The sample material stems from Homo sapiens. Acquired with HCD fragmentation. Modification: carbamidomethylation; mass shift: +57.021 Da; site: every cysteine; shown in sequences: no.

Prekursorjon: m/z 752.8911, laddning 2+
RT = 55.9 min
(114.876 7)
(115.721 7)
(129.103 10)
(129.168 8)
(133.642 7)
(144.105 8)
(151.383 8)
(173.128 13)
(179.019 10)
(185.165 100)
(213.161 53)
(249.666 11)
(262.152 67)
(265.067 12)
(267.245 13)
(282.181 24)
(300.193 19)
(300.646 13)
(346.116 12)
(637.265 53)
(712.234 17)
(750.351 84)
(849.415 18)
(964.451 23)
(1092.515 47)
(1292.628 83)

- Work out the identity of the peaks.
  - 185.17: a2
- 213.16: b2
- 262.15: y2
- 282.18: b3-18
- 300.19: b3
- 637.27: y5
- 750.35: y6
- 849.42: y7
- 964.45: y8
- 1092.52: y9
- 1292.63: y11

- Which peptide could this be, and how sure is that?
  IVSLQDVLMQ[+0.9840]DSR
Certainty: confident

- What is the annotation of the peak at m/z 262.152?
  You are looking at y2 at m/z 262.152, which corresponds to the last 2 residues (SR), charge 1+.

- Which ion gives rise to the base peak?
  That's a2 at m/z 185.165, in other words the first 2 residues (IV), charge 1+, minus CO.

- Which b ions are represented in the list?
  b2 and b3.

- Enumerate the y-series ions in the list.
  y2, y5, y6, y7, y8, y9 and y11.